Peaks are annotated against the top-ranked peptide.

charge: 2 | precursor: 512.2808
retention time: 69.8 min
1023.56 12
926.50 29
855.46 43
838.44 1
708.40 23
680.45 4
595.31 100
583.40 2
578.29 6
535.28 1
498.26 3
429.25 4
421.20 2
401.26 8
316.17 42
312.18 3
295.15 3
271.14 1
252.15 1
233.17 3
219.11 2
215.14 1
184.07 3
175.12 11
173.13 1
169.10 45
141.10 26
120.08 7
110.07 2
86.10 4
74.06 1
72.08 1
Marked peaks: 175.12 = y(1), 312.18 = y(2), 498.26 = y(3), 595.31 = y(4), 708.40 = y(5), 855.46 = y(6), 926.50 = y(7), 169.10 = b(2), 316.17 = b(3), 429.25 = b(4), 295.15 = y(2)-NH3, 578.29 = y(4)-NH3, 838.44 = y(6)-NH3, 141.10 = a(2), 401.26 = a(4), 219.11 = int. AF, 421.20 = int. PWH, 86.10 = immonium L/I, 110.07 = immonium H, 120.08 = immonium F
Sequence: PAFLPWHR [almost certain, 99%]
Molecular formula: C51H70N14O9
Theoretical neutral mass: 1022.5450 Da
Precursor mass error: +2.0 ppm
Matched intensity: 91%
Bonds covered: 7 of 7
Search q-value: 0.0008
Protein: Tyrosinase (TYR, P14679)
Location: 205-212
Taxon: Homo sapiens
Stretches of unproven order: none

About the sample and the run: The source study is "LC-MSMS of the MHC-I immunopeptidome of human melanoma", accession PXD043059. Sample organism: Homo sapiens. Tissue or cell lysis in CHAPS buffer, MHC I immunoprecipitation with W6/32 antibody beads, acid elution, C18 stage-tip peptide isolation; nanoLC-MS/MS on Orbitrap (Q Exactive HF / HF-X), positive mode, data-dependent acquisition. Peptides analyzed as is, no protease digest.